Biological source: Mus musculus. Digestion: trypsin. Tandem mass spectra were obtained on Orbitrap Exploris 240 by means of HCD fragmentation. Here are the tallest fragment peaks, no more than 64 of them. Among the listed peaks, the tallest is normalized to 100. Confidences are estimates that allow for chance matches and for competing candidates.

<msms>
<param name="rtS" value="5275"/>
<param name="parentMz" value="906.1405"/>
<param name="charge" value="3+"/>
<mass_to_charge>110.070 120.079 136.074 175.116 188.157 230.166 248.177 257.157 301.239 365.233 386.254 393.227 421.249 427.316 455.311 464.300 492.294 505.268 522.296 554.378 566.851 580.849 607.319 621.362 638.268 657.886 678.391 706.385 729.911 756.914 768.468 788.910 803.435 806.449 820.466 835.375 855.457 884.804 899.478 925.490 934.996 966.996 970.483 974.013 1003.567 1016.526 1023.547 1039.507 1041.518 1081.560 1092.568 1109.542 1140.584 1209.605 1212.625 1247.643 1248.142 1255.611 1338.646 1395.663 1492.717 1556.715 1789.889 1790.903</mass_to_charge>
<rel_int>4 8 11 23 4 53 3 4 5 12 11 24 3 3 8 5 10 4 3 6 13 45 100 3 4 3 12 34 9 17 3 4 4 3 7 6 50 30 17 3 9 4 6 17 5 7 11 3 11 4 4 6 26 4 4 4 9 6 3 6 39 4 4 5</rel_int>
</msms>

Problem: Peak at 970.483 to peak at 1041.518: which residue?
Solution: For a gap of 71.035, the match is alanine (A), with residue mass 71.037.

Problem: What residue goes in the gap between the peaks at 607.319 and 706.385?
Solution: The two peaks differ by 99.066; this matches valine (V), residue mass 99.068.

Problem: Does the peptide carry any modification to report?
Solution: Yes, list a TMT 6/10/11-plex tag on the N-terminus, a TMT 6/10/11-plex tag on K6 and oxidation on M9.

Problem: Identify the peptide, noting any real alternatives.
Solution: {"(tmt)-YVDVPK(tmt)PGM(ox)DVADAYVTFVR": "99%"}

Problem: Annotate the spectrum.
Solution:
- 120.079: imm(F)
- 136.074: imm(Y)
- 175.116: y1
- 230.166: whole tag
- 257.157: y2-NH3
- 365.233: a1
- 393.227: b1
- 421.249: y3
- 427.316: internal PK(tmt)-CO
- 455.311: internal PK(tmt)
- 464.300: a2
- 492.294: b2
- 505.268: y4-NH3
- 522.296: y4
- 554.378: internal VPK(tmt)
- 580.849: b6²⁺
- 607.319: b3
- 621.362: y5
- 657.886: b8²⁺
- 678.391: a4
- 706.385: b4
- 788.910: b10²⁺
- 803.435: b5
- 855.457: y7
- 884.804: precursor-CH4SO³⁺
- 966.996: b14²⁺
- 970.483: y8
- 1041.518: y9
- 1140.584: y10
- 1255.611: y11
- 1338.646: y12-CH4SO
- 1395.663: y13-CH4SO
- 1492.717: y14-CH4SO
- 1556.715: y14